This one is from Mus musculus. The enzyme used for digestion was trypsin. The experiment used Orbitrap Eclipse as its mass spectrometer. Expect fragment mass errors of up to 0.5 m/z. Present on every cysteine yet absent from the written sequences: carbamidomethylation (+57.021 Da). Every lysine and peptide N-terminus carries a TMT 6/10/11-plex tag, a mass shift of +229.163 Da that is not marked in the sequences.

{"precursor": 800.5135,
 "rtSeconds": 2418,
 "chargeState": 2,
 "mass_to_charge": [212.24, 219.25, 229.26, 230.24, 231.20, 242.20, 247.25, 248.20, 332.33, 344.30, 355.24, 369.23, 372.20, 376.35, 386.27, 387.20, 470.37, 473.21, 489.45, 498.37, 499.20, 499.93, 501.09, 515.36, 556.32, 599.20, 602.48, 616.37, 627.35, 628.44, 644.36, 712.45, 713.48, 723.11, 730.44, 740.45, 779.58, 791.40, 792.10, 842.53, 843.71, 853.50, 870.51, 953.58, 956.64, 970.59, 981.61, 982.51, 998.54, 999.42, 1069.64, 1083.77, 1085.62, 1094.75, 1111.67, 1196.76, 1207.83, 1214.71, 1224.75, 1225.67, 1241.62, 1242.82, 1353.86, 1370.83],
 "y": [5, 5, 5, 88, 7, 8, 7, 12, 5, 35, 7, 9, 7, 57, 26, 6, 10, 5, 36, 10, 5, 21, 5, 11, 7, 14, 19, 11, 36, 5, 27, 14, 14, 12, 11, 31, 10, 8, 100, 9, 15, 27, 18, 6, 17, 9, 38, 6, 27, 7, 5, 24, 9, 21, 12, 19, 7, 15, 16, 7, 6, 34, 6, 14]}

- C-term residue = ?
  Lysine, i.e. K.

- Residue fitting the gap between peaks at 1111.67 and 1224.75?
  The gap comes to 113.08. The residue that fits is leucine or isoleucine (L/I), residue mass 113.08.

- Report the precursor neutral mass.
  By the relation M = (m/z − 1.00728) × 2, M is 1599.012 Da.

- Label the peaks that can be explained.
  376.35 y1+
386.27 b1+
387.20 b1+ M+1
489.45 y2+
498.37 b2-NH3+
499.93 b6++
515.36 b2+
556.32 b7++
602.48 y3+
616.37 a3+
627.35 b3-NH3+
628.44 b3-NH3+ M+1
644.36 b3+
712.45 y4-H2O+
730.44 y4+
740.45 b4-NH3+
842.53 a5+
843.71 y5+
853.50 b5-NH3+
870.51 b5+
956.64 y6+
970.59 a6+
981.61 b6-NH3+
982.51 b6-NH3+ M+1
998.54 b6+
999.42 b6+ M+1
1085.62 y7+
1111.67 b7+
1196.76 y8-H2O+ or a8+
1207.83 b8-NH3+
1214.71 y8+
1224.75 b8+
1225.67 b8+ M+1

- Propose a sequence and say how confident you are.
  REEILQILK (0.99)

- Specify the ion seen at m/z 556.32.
  m/z 556.32 is due to b7++, that is, the first 7 residues (REEILQI), charge 2+.

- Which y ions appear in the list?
  y1, y2, y3, y4, y5, y6, y7 and y8.

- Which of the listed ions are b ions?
  b1, b2, b3, b5, b6, b7 and b8.

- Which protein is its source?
  Microsomal triglyceride transfer protein large subunit (Mttp, O08601), residues 341 to 349.